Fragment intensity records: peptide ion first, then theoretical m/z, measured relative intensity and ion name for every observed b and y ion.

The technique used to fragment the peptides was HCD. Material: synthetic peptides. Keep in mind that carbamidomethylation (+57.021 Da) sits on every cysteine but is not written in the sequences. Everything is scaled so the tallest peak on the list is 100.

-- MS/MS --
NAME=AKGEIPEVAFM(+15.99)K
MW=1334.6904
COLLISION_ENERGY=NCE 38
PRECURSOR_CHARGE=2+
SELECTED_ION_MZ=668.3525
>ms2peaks
1136.566; 15 (y10)
1042.557; 4 (b10)
950.502; 10 (y8)
895.488; 12 (b9)
837.417; 100 (y7)
824.451; 15 (b8)
740.365; 6 (y6)
725.383; 10 (b7)
632.834; 4 (y11^2)
611.322; 29 (y5)
512.254; 60 (y4)
499.287; 29 (b5)
448.248; 88 (b9^2)
441.217; 65 (y3)
419.212; 8 (y7^2)
412.729; 4 (b8^2)
386.203; 65 (b4)
294.148; 85 (y2)
257.161; 17 (b3)
200.139; 88 (b2)
147.113; 31 (y1)

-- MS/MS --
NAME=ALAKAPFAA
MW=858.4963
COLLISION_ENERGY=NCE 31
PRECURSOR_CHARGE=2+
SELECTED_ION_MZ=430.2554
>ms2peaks
699.419; 59 (b7)
675.382; 82 (y7)
604.345; 20 (y6)
552.350; 28 (b6)
476.250; 37 (y5)
455.298; 59 (b5)
405.213; 100 (y4)
384.261; 18 (b4)
276.679; 12 (b6^2)
185.128; 59 (b2)
161.092; 73 (y2)

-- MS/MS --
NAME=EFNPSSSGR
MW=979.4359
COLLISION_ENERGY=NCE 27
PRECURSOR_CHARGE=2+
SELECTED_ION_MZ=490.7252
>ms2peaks
704.332; 27 (y7)
590.289; 100 (y6)
493.237; 17 (y5)
406.204; 15 (y4)
391.161; 6 (b3)
352.670; 17 (y7^2)
319.172; 8 (y3)
295.648; 66 (y6^2)
277.118; 18 (b2)
232.140; 5 (y2)
175.119; 1 (y1)